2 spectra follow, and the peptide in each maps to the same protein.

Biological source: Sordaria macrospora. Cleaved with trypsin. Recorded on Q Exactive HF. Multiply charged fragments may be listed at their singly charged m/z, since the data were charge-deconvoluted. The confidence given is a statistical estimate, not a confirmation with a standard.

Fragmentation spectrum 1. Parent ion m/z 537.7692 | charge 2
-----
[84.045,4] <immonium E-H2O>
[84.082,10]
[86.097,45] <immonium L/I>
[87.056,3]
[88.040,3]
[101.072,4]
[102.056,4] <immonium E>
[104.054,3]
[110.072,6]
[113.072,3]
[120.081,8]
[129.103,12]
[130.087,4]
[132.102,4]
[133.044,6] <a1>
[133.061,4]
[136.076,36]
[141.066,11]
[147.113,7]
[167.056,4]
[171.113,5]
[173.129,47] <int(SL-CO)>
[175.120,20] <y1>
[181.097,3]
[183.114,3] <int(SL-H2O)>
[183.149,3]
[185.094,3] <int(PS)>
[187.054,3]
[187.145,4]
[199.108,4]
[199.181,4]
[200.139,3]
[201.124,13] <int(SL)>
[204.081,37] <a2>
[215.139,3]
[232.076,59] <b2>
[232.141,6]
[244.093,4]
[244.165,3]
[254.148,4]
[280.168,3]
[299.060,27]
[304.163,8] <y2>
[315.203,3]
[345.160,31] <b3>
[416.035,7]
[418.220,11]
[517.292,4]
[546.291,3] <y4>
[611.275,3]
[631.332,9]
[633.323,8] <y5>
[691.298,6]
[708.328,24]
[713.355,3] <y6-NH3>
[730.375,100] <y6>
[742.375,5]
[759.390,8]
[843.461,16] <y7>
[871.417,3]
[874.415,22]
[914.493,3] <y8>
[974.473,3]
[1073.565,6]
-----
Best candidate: C[+57.0215]ALPSLEER (prob. 0.99)

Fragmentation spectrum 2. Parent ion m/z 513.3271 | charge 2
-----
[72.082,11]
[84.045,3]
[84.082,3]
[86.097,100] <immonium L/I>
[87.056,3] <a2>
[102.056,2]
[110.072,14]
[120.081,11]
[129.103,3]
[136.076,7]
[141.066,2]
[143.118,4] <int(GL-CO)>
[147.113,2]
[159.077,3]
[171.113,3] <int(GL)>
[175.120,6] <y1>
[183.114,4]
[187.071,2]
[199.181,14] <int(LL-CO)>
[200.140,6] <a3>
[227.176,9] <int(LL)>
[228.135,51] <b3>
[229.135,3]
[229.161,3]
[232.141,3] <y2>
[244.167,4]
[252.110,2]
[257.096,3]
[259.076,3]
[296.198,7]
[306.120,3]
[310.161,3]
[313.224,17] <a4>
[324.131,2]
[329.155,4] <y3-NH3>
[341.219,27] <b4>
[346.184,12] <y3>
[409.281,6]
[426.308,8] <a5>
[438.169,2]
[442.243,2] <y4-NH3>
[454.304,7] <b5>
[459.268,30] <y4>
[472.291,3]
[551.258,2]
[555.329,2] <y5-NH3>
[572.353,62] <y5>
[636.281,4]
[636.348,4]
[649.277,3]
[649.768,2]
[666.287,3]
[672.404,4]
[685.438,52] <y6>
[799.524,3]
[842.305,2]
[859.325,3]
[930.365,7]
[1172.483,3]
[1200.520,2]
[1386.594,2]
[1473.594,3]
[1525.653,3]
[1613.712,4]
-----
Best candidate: GGLLILLNGR (prob. 0.99)

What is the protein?
Biotin carboxylase (SMACR_09567, A0A8S8ZG96).